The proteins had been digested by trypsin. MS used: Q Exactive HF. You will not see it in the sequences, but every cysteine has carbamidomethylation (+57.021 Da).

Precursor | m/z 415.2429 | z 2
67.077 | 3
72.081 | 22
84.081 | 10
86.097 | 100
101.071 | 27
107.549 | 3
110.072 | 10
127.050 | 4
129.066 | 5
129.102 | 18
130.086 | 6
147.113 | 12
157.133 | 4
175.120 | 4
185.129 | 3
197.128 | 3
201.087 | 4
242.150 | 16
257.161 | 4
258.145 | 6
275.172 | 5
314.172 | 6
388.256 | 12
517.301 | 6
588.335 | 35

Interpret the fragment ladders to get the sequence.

Taking the precursor at m/z 415.2429 with its charge of 2+, we get a neutral mass of 828.471 Da.

Starting from water plus a proton (19.018), the y series reads from the C-terminus:
y1 147.113: +128.095 = K
y2 275.172: +128.059 = Q
y3 388.256: +113.084 = L/I
y4 517.301: +129.045 = E
y5 588.335: +71.034 = A
From the last y ion to the whole peptide (MH+): 241.14 = a gap (could be L/I + Q, in either order)

b-ion series, N-terminus onward, starting at 1.007 (a proton):
b? 129.066: +128.059 = a gap (could be Q, or A + G, in either order)
b? 242.150: +113.084 = L/I

Combined: <gap 128.059>LAELQK. These steps give only the mass of each gap. Each L may be isoleucine.

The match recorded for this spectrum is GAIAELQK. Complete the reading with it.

- GA: calculated 128.059, observed 128.059
Whole peptide: calculated 828.471 Da, measured 828.471.

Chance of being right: 0.99
Fragment assignments: imm K-NH3 84.081, imm L/I 86.097, a2 101.071, b2 129.066, y1-H2O 129.102, y1-NH3 130.086, y1 147.113, int(AI-CO) 157.133, int(AI) 185.129, int(AE) 201.087, b3 242.150, y2-H2O 257.161, y2-NH3 258.145, y2 275.172, int(IAE) 314.172, y3 388.256, y4 517.301, y5 588.335